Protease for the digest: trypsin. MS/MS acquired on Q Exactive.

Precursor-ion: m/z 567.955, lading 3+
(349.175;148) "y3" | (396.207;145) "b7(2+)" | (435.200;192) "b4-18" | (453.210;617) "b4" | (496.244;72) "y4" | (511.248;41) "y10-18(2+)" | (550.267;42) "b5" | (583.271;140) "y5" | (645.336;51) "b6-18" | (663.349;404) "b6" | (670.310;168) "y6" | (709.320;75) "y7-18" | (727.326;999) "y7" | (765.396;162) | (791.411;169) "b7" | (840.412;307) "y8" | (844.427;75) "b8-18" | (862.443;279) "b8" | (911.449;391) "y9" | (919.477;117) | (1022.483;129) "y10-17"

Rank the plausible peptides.
HESVPLQAIGSSFSDK
Estimated confidence: firm

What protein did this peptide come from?
Plastidial pyruvate kinase 1, chloroplastic (PKP1, Q9LIK0), residues 469 to 484; number of other genes with the same peptide: 3.

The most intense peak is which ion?
The signal at m/z 727.326 is annotated y7: the last 7 residues (GSSFSDK), charge 1+.

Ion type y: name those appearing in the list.
y3, y4, y5, y6, y7, y8 and y9.

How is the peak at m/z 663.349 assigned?
The identity of the m/z 663.349 peak is b6: the first 6 residues (HESVPL), charge 1+.